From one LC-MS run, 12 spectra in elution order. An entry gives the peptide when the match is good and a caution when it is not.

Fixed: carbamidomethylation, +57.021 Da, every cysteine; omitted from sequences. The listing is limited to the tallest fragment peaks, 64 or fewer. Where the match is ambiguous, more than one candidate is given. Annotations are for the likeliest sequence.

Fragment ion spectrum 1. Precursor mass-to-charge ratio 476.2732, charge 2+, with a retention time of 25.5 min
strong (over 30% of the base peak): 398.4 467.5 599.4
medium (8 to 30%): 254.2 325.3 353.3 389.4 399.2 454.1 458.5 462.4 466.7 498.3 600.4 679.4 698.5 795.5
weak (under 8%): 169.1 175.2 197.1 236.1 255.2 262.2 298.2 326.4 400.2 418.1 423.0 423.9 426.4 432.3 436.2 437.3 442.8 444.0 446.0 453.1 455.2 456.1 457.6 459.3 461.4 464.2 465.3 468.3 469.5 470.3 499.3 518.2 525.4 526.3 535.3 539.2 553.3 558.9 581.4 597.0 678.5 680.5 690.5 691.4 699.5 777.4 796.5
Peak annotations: y(1)+ (175.2), b(2)+ (254.2), y(2)+ (262.2), a(3)+ (325.3), b(3)+ (353.3), b(7)++ or y(7)-H2O++ (389.4), y(7)++ (398.4), y(3)+ (399.2), y(3)+ iso1 (400.2), a(4)+ (426.4), b(4)-H2O+ (436.2), prec-H2O++ (467.5), y(4)+ (498.3), y(4)+ iso1 (499.3), a(5)+ (525.4), b(5)-H2O+ (535.3), b(5)+ (553.3), y(5)-H2O+ (581.4), y(5)+ (599.4), y(5)+ iso1 (600.4), b(6)+ (690.5), b(6)+ iso1 (691.4), y(6)+ (698.5), y(6)+ iso1 (699.5), b(7)+ (777.4), y(7)+ (795.5), y(7)+ iso1 (796.5)
Assignment: [+27.9949]-KPVTVHSR
Assignment confidence: moderate
Lower-ranked matches: K[+27.9949]PVTVHSR (very weak)
The peaks do not settle the modification site.
Source protein: Large ribosomal subunit protein eL19 (RPL19, P84098); Precursor neutral mass: 950.532 Da

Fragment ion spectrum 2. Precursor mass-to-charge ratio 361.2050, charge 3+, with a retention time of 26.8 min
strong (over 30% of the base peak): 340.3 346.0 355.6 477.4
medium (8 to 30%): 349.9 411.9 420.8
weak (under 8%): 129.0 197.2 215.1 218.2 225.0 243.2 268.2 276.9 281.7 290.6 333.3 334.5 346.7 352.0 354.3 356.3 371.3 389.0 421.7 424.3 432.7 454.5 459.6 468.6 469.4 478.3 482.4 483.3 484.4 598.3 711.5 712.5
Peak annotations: b(3)+ (371.3), y(7)-H2O++ (411.9), y(7)++ (420.8), b(7)++ (432.7), y(8)++ (477.4), y(4)+ (483.3), b(4)+ (484.4), y(5)+ (598.3), y(6)+ (711.5), y(6)+ iso1 (712.5)
Assignment: KIEIS[+27.9949]QHAK
Assignment confidence: strong
Modified residues: formylation on S5; Calculated monoisotopic mass: 1080.5928 Da; Precursor error: +0.4 ppm; Source protein: Large ribosomal subunit protein eL43 (RPL37A, P61513); Precursor neutral mass: 1080.593 Da

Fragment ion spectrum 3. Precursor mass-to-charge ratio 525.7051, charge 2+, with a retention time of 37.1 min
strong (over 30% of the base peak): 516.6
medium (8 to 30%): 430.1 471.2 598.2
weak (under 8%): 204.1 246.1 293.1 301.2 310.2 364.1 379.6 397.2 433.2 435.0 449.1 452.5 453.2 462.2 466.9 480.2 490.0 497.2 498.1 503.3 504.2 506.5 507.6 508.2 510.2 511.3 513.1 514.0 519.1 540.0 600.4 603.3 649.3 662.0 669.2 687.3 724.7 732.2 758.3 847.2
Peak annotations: y(2)+ (204.1), b(2)+ (293.1), y(3)+ (364.1), y(6)++ (379.6), y(7)++ (430.1), b(3)-H2O+ (435.0), b(3)+ (453.2), y(4)+ (511.3), prec-H2O++ (516.6), y(5)+ (598.2), b(5)-H2O+ (669.2), y(6)+ (758.3), b(6)+ (847.2)
Assignment: [+27.9949]-YTCSFCGK
Assignment confidence: strong
Modified residues: formylation on the N-terminus; Calculated monoisotopic mass: 1049.3947 Da; Precursor error: +0.9 ppm; Precursor neutral mass: 1049.396 Da

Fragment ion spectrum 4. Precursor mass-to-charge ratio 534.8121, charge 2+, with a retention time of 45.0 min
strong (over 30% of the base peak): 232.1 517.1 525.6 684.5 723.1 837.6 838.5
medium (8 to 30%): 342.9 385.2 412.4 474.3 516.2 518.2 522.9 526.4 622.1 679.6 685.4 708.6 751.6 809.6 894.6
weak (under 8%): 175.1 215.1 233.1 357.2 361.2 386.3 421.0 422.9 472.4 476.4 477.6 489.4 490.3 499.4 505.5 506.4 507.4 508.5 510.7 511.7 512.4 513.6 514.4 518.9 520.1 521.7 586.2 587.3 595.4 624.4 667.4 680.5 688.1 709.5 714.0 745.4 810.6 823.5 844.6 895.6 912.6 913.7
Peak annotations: y(1)+ (175.1), y(2)+ (232.1), y(6)++ (342.9), a(3)+ (357.2), y(3)+ (361.2), b(3)+ (385.2), b(3)+ iso1 (386.3), y(4)+ (474.3), prec-H2O++ (525.6), b(5)+ (595.4), y(6)-NH3+ (667.4), y(6)+ (684.5), y(6)+ iso1 (685.4), b(6)+ (708.6), b(6)+ iso1 (709.5), a(7)+ (809.6), y(7)-NH3+ (823.5), b(7)+ (837.6), b(7)+ iso1 (838.5), b(8)+ (894.6), b(8)+ iso1 (895.6)
Assignment: [+27.9949]-SIRPLLEGR
Assignment confidence: weak
Lower-ranked matches: S[+27.9949]IRPLLEGR (very weak)
The peaks do not settle the modification site.
Source protein: ATP-dependent RNA helicase DDX18 (DDX18, Q9NVP1); Precursor neutral mass: 1067.610 Da

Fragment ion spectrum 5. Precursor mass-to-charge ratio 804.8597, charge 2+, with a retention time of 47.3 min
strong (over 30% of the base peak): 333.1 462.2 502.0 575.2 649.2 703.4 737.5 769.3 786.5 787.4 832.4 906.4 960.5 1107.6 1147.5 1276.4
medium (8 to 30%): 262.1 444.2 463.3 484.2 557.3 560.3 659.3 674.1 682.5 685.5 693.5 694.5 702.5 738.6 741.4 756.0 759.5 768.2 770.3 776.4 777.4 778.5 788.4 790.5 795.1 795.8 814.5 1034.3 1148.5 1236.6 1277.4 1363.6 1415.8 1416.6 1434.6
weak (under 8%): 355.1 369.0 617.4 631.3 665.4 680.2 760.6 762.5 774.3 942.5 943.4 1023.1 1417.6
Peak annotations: y(3)+ (333.1), b(3)-H2O+ (355.1), y(4)-H2O+ (444.2), y(4)+ (462.2), y(4)+ iso1 (463.3), b(4)-H2O+ (484.2), b(4)+ (502.0), y(5)-H2O+ (557.3), y(5)+ (575.2), b(5)-H2O+ (631.3), b(5)+ (649.2), y(6)+ (703.4), y(7)+ (832.4), b(7)+ (906.4), y(8)-H2O+ (942.5), y(8)+ (960.5), b(8)+ (1034.3), y(9)+ (1107.6), b(9)+ (1147.5), b(9)+ iso1 (1148.5), y(10)+ (1236.6), b(10)+ (1276.4), b(10)+ iso1 (1277.4), b(11)+ (1363.6), b(12)-H2O+ (1416.6), b(12)+ (1434.6)
Assignment: [+27.9949]-SEQEFQEQLESAR
Assignment confidence: strong
Modified residues: formylation on the N-terminus; Calculated monoisotopic mass: 1607.7063 Da; Precursor error: -0.9 ppm; Source protein: Methylcrotonoyl-CoA carboxylase subunit alpha, mitochondrial (MCCC1, Q96RQ3); Precursor neutral mass: 1607.705 Da

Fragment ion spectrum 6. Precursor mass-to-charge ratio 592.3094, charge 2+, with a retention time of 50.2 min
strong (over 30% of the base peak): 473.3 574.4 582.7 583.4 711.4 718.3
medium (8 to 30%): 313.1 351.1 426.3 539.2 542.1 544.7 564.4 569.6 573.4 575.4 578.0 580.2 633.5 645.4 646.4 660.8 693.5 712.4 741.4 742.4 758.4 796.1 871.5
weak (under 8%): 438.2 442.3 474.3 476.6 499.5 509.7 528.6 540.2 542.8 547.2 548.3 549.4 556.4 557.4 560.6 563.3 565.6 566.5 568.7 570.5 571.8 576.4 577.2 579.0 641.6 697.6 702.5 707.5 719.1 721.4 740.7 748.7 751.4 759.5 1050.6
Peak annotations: b(2)+ (313.1), b(3)+ (426.3), y(4)+ (473.3), y(4)+ iso1 (474.3), b(4)+ (539.2), b(4)+ iso1 (540.2), prec-H2O++ (583.4), y(6)+ (645.4), y(6)+ iso1 (646.4), b(6)+ (711.4), b(6)+ iso1 (712.4), y(7)-NH3+ (741.4), y(7)-NH3+ iso1 (742.4), y(7)+ (758.4), y(7)+ iso1 (759.5), y(8)+ (871.5)
Assignment: [+27.9949]-FHLLGDPQTK
Assignment confidence: weak
Precursor neutral mass: 1182.604 Da

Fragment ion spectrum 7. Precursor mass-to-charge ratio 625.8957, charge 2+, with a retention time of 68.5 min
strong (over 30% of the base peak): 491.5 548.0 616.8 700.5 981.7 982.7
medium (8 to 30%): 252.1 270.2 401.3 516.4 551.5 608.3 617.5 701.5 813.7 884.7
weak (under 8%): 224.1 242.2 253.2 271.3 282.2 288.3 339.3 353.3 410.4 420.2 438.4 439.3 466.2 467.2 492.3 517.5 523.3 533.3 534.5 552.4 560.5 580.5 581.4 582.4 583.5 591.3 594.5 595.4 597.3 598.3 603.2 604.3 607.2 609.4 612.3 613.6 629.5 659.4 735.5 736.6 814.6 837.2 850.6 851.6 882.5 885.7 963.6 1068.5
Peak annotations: b(2)-H2O+ (252.1), b(2)+ (270.2), y(2)+ (288.3), a(3)+ (339.3), y(3)+ (401.3), a(4)+ (410.4), b(4)+ (438.4), b(4)+ iso1 (439.3), y(9)++ (491.5), y(4)+ (516.4), y(4)+ iso1 (517.5), b(5)-H2O+ (533.3), y(10)++ (548.0), b(5)+ (551.5), b(5)+ iso1 (552.4), a(6)+ (594.5), prec-H2O++ (616.8), y(5)+ (629.5), y(6)+ (700.5), y(6)+ iso1 (701.5), b(7)+ (735.5), b(7)+ iso1 (736.6), y(7)+ (813.7), y(7)+ iso1 (814.6), b(8)+ (850.6), b(8)+ iso1 (851.6), y(8)+ (884.7), y(8)+ iso1 (885.7), y(9)+ (981.7), y(9)+ iso1 (982.7)
Assignment: [+27.9949]-KLPAIALDLLR
Assignment confidence: strong
Modified residues: formylation on the N-terminus; Calculated monoisotopic mass: 1249.7758 Da; Precursor error: +0.8 ppm; Source protein: Myb-binding protein 1A (MYBBP1A, Q9BQG0); Precursor neutral mass: 1249.777 Da

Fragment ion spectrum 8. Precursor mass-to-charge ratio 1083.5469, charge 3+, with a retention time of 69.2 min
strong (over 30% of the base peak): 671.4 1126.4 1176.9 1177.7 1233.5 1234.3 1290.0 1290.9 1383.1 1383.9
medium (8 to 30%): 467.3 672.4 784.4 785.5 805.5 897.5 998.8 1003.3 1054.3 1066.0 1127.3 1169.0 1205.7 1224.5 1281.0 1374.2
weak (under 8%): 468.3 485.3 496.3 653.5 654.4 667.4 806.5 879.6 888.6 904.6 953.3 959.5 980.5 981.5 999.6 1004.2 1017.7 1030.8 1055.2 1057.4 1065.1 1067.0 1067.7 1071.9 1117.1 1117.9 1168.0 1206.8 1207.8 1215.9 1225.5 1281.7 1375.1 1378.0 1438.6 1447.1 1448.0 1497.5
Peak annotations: b(4)-H2O+ (467.3), b(4)+ (485.3), y(4)+ (496.3), b(5)-NH3+ (654.4), y(12)++ (667.4), b(5)+ (671.4), b(5)+ iso1 (672.4), b(6)+ (784.4), b(6)+ iso1 (785.5), y(7)+ (805.5), y(7)+ iso1 (806.5), y(16)++ (888.6), b(7)+ (897.5), y(8)+ (904.6), y(17)++ (953.3), b(8)-H2O+ (980.5), y(27)+++ (998.8), y(18)++ (1003.3), y(9)+ (1017.7), y(19)++ (1054.3), b(19)++ (1066.0), b(9)-H2O+ (1067.7), y(21)++ (1126.4), y(22)++ (1176.9), y(11)+ (1205.7), y(11)+ iso1 (1206.8), y(23)-H2O++ or y(23)-NH3++ (1224.5), y(23)++ (1233.5), y(24)-H2O++ or y(24)-NH3++ (1281.0), y(24)++ (1290.0), y(25)++ (1383.1), y(27)++ (1497.5)
Assignment: [+27.9949]-INTQWLLTSGTTEANAWKSTLVGHDTFTK
Assignment confidence: strong
Modified residues: formylation on the N-terminus; Calculated monoisotopic mass: 3247.6150 Da; Precursor error: +1.2 ppm; Source protein: Streptavidin (P22629); Precursor neutral mass: 3247.619 Da

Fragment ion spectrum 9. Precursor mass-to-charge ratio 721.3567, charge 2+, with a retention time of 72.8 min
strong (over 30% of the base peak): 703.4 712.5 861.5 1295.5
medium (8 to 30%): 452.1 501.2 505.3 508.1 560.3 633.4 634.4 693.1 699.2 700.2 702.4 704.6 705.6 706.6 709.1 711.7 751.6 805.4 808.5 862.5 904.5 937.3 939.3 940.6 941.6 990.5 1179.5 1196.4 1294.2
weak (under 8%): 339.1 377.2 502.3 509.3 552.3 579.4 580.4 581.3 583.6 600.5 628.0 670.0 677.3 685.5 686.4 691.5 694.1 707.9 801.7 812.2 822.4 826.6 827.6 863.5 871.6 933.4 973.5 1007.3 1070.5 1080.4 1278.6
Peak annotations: b(2)+ (339.1), y(3)+ (377.2), b(3)+ (452.1), y(4)+ (505.3), y(9)++ (552.3), b(4)+ (581.3), y(5)+ (634.4), b(5)-H2O+ (677.3), prec-H2O++ (712.5), b(6)+ (808.5), y(7)+ (861.5), y(7)+ iso1 (862.5), b(7)+ (937.3), y(8)-NH3+ (973.5), y(8)+ (990.5), b(9)-NH3+ (1179.5), b(9)+ (1196.4), b(10)-NH3+ (1278.6), b(10)+ (1295.5)
Assignment: [+27.9949]-FYLENLEQMVK
Assignment confidence: strong
Modified residues: formylation on the N-terminus; Calculated monoisotopic mass: 1440.6959 Da; Precursor error: +2.0 ppm; Source protein: Nucleolar complex protein 3 homolog (NOC3L, Q8WTT2); Precursor neutral mass: 1440.699 Da

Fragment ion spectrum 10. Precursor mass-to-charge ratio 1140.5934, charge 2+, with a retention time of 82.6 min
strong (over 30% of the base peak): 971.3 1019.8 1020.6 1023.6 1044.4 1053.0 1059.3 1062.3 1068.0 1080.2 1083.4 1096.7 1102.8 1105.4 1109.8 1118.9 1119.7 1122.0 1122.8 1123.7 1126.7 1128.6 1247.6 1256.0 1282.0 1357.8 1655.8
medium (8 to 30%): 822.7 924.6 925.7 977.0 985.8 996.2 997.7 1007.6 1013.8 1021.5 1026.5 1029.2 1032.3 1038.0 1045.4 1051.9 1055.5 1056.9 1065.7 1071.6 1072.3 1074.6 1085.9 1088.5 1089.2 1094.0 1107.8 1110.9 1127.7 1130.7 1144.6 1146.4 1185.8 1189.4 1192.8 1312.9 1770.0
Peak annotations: y(9)+ (924.6), y(19)++ (971.3), b(10)-H2O+ (1007.6), y(20)++ (1019.8), b(16)+ (1655.8), b(17)+ (1770.0)
Assignment: [+27.9949]-DVPVAEEVSALFAGELNPVAPK
Assignment confidence: weak
Precursor neutral mass: 2279.172 Da

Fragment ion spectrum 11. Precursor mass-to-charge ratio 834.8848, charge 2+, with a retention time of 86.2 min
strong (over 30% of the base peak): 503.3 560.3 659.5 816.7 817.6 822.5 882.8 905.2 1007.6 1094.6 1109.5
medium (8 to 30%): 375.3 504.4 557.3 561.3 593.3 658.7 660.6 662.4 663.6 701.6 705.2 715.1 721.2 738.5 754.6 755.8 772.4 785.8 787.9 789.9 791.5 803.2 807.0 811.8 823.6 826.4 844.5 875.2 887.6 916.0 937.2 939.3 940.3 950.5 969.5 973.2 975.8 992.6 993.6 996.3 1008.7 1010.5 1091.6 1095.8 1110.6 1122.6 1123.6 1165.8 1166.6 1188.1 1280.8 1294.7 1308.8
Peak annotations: -
Assignment: not identified
Precursor neutral mass: 1667.755 Da

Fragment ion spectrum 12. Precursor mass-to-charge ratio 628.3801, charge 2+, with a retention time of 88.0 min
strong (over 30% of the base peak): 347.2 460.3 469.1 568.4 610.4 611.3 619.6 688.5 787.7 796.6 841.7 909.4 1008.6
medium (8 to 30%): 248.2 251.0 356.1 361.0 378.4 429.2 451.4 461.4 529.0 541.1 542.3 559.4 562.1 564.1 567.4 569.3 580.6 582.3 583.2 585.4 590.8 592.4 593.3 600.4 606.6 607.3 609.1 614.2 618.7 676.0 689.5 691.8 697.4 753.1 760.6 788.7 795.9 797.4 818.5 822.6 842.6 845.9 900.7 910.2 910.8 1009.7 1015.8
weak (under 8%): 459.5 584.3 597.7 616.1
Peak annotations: y(2)+ (248.2), y(3)+ (347.2), b(3)+ (356.1), y(4)+ (460.3), y(4)+ iso1 (461.4), b(4)+ (469.1), y(5)+ (559.4), b(5)+ (568.4), b(5)+ iso1 (569.3), prec-H2O++ (619.6), y(6)+ (688.5), y(6)+ iso1 (689.5), b(6)+ (697.4), y(7)+ (787.7), y(7)+ iso1 (788.7), b(7)+ (796.6), b(7)+ iso1 (797.4), y(8)+ (900.7), b(8)+ (909.4), b(8)+ iso1 (910.2), b(9)+ (1008.6), b(9)+ iso1 (1009.7), y(9)+ (1015.8)
Assignment: [+27.9949]-VLDLVEVLVTK
Assignment confidence: strong
Modified residues: formylation on the N-terminus; Calculated monoisotopic mass: 1254.7435 Da; Precursor error: +1.7 ppm; Source protein: Myb-binding protein 1A (MYBBP1A, Q9BQG0); Precursor neutral mass: 1254.746 Da

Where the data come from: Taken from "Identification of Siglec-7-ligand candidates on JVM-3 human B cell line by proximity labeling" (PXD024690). The sample was taken from Homo sapiens. Proximity labeling was used to identify Siglec-7 counterreceptor proteins on the chronic lymphocytic leukemia B cell line JVM-3. Cells were labeled with peroxidase-complexed wild-type Siglec-7-Fc or the binding-deficient Siglec-7(R124A)-Fc control, and biotinylated proteins were captured and identified by LC-MS/MS. Experimental condition: strain: JVM-3; material: cells; treatment: Siglec-7(R124A)-Fc binding-deficient control bait; extract: streptavidin pull-down of proximity-biotinylated proteins. Protease for the digest: trypsin. These are CID spectra acquired on LTQ Orbitrap Elite. Expect fragment mass errors of up to 0.5 m/z.